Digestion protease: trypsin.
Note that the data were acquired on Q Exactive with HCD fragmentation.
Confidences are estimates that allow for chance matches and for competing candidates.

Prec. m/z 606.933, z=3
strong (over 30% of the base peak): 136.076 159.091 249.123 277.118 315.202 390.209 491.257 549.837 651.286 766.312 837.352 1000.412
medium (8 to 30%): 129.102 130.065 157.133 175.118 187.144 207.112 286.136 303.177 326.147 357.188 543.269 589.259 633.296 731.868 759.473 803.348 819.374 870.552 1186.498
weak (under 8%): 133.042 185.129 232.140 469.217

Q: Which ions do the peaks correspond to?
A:
ion	m/z
C(cam) immonium	133.042
Y immonium	136.076
W immonium	159.091
y1	175.118
y2	232.140
a2	249.123
b2	277.118
y3	303.177
y6^2+	326.147
internal NK(+114.04)	357.188
y4	390.209
y5	491.257
internal NK(+114.04)W	543.269
b4	633.296
y6	651.286
y7	766.312
b5	819.374
y8	837.352
y9	1000.412
y10	1186.498

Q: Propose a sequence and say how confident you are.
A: FENK(+114.04)WYADC(+57.02)TSAGR
ID confidence: very strong
Runners-up: -